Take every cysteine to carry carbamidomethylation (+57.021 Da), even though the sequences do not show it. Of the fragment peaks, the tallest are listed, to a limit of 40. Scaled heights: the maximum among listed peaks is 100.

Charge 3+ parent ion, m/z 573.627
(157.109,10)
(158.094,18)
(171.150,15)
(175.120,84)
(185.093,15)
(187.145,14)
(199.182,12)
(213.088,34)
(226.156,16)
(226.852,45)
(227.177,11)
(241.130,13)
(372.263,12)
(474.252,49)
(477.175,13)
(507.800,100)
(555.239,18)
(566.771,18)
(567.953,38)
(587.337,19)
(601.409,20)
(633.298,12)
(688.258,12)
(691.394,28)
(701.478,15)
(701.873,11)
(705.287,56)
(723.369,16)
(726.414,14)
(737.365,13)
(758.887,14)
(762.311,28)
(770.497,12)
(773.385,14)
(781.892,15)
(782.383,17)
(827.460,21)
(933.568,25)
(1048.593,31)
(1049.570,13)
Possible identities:
  RCCLDGLTRLPMAR	almost certain, 99%
Modifications: only the fixed ones
Explained intensity: 57%
Residues whose order the peaks leave open: L4-D5, L7-R9, P11-M12
Assigned peaks:
* 157.109 = y1-18
* 158.094 = y1-17
* 175.120 = y1
* 474.252 = y4
* 477.175 = b3
* 507.800 = y9(2+)
* 566.771 = b9(2+)
* 567.953 = p-17(3+)
* 587.337 = y5
* 688.258 = b5-17
* 701.873 = y12(2+)
* 705.287 = b5
* 726.414 = y6-17
* 737.365 = b12(2+)
* 762.311 = b6
* 773.385 = y13-17(2+)
* 781.892 = y13(2+)
* 827.460 = y7-17

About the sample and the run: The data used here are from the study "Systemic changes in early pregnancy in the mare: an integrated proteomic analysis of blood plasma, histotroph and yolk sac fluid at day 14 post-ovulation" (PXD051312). Derived from Equus caballus. Sample conditions: health: non-pregnant; time: day 14 post-ovulation. Proteins were subjected to digestion with trypsin. Fragmentation was carried out by HCD.